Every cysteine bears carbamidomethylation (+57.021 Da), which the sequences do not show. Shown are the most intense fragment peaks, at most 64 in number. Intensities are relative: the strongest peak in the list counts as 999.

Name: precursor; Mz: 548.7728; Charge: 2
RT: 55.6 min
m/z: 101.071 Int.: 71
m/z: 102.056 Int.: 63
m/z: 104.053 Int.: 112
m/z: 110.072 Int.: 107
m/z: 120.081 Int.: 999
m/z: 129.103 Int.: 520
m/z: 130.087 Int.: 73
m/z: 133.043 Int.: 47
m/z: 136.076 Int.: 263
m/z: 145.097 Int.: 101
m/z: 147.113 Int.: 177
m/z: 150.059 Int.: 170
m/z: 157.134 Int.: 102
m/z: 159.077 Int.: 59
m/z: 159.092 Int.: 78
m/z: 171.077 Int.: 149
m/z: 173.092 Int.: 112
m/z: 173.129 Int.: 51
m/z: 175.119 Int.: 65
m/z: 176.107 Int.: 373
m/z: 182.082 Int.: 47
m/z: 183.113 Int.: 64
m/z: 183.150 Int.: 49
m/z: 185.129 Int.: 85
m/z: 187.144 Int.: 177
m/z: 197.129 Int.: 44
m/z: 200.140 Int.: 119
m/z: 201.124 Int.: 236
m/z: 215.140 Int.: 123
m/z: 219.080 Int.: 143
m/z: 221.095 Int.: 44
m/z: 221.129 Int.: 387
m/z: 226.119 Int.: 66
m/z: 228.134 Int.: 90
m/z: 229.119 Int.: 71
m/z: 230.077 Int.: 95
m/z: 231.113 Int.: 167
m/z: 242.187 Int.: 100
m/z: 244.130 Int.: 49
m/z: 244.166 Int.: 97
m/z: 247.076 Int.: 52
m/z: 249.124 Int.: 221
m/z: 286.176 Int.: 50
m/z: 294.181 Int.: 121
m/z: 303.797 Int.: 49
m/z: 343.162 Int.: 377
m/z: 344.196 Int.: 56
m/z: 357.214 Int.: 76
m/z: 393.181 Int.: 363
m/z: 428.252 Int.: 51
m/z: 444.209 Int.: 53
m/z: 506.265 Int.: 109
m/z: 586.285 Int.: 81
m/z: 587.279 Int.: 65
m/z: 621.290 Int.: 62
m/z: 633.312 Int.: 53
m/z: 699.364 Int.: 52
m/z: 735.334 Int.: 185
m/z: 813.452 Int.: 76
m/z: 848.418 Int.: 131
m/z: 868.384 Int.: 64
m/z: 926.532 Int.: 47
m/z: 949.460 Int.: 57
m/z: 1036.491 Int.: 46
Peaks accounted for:
104.053 imm(M)
120.081 imm(F)
150.059 y1
221.129 a2
231.113 b2-18
247.076 y2-18
249.124 b2
343.162 int(IND)
344.196 b3-18
357.214 int(DIK)
393.181 y3
444.209 int(TIND)
506.265 y4
621.290 y5
735.334 y6
848.418 y7
949.460 y8
Leading candidate: FTINDIKDM
Chance of being right: 99%
Theoretical neutral mass: 1095.5270 Da; Error: +3.6 ppm; Share of listed intensity explained: 42%; Bond coverage: 7 of 8; From protein: beta-N-acetylhexosaminidase (LOC116300351, A0A6P8IF06); Measured neutral mass: 1095.531 Da; Cleavage: one end was not made by the enzyme; Order not shown by the fragments: K7-D8

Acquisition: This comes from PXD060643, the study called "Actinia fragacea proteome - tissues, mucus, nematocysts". Taxonomy: Actinia fragacea. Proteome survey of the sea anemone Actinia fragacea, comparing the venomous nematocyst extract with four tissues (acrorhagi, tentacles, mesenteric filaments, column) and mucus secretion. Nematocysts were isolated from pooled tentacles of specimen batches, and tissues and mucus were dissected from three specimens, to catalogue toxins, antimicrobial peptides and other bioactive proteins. Conditions of this sample: extract: SDT buffer protein extract, trypsin digest. The protease here was trypsin. How were the spectra acquired? On Q Exactive HF, using HCD.